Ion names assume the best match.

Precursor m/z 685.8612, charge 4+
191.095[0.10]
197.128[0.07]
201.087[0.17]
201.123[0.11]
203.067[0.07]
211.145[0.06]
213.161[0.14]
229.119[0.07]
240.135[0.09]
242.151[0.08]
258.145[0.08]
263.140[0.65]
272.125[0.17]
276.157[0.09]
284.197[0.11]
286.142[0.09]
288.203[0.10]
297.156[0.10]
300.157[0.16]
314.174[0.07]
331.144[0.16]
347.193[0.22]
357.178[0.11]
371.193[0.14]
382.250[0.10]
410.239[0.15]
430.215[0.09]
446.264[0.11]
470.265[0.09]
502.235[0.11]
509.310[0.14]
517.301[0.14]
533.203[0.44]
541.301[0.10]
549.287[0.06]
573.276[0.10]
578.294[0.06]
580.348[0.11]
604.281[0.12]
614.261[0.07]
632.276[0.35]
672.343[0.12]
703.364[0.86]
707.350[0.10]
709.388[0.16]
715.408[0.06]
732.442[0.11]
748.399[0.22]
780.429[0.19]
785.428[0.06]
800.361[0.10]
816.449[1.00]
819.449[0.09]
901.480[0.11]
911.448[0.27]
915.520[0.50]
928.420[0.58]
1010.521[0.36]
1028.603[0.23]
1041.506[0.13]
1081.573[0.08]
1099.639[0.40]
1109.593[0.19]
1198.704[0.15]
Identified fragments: 276.157 [y2+], 347.193 [y3+], 446.264 [y4+], 517.301 [y5+], 703.364 [y7+], 816.449 [y8+], 915.520 [y9+], 1028.603 [y10+], 1099.639 [y11+], 1198.704 [y12+], 203.067 [b2+], 533.203 [b5+], 632.276 [b6+], 800.361 [b8+], 928.420 [b10+], 1041.506 [b11+], 258.145 [y2-H2O+], 614.261 [b6-H2O+], 604.281 [a6+], 197.128 [VP internal], 201.087 [AE internal], 213.161 [IV internal], 240.135 [PAA internal], 242.151 [AGI internal], 272.125 [AEA internal], 284.197 [IVA internal], 286.142 [DAV internal], 297.156 [PAAG internal], 300.157 [VAE internal], 331.144 [VC[+57.0215]A internal], 357.178 [ADAV internal], 371.193 [VAEA internal], 410.239 [PAAGI internal], 430.215 [VC[+57.0215]AV internal], 509.310 [PAAGIV internal]
Match: SDVC[+57.0215]AVPAAGIVAEAMVALVLADAVAEK
Est. probability: 99%
Mods: carbamidomethylation on C4 | Elemental formula: C119H202N30O39S2 | Error: -1.1 ppm | Cleavages seen: 16 of 27 | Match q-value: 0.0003 | Protein match: Chorismate synthase (aroC, A0ABY3ZBI2) | Position in protein: 344-371 | Neutral mass: 2739.416 Da

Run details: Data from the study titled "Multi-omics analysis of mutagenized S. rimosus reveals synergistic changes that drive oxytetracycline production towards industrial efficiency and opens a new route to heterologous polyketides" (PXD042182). Source organism: Streptomyces rimosus subsp. rimosus. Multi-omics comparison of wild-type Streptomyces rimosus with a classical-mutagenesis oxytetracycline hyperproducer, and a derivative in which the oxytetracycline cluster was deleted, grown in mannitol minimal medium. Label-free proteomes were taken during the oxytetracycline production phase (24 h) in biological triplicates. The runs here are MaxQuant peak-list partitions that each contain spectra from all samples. The sample: material: cells. Protein digestion was performed with trypsin. Data acquired on Q Exactive HF. Processing: isotope clusters collapsed and converted to charge 1; other peaks left as measured.